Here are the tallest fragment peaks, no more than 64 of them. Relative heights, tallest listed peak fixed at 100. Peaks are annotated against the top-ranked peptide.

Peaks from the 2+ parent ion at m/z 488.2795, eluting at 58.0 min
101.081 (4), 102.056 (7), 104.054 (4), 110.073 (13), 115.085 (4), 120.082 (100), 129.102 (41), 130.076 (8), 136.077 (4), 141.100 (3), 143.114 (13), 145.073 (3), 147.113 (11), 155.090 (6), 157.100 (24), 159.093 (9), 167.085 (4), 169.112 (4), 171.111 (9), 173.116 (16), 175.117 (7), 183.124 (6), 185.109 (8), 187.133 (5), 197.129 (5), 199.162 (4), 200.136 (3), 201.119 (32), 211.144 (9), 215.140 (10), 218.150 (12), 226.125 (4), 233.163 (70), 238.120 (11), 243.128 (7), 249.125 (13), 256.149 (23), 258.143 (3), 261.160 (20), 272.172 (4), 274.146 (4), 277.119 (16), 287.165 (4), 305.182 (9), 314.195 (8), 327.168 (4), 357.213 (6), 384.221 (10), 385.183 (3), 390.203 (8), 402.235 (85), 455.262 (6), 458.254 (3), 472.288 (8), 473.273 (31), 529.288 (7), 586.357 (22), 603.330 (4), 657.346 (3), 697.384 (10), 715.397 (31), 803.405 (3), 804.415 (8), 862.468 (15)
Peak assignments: {"147.113": "y1", "218.150": "y2", "305.182": "y3", "402.235": "y4", "473.273": "y5", "586.357": "y6", "715.397": "y7", "862.468": "y8", "261.160": "b2", "390.203": "b3", "129.102": "y1-H2O", "384.221": "y4-H2O", "455.262": "y5-H2O", "697.384": "y7-H2O", "233.163": "a2", "249.125": "int FE-CO", "277.119": "int FE", "327.168": "int APSA", "102.056": "immonium E", "120.082": "immonium F"}
What it could be:
  IFEIAPSAK | 99%
Mods: none
Elemental formula: C46H74N10O13
Calculated monoisotopic mass: 974.5437 Da
Bonds covered: 8 of 8
Neutral mass: 974.544 Da
Order not shown by the fragments: none

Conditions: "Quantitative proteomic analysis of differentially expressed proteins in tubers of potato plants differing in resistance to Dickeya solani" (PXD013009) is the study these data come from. Sample from Solanum tuberosum. Conditions of this sample: material: tuber tissue. Proteolysis was carried out with trypsin. Source instrument: Q Exactive.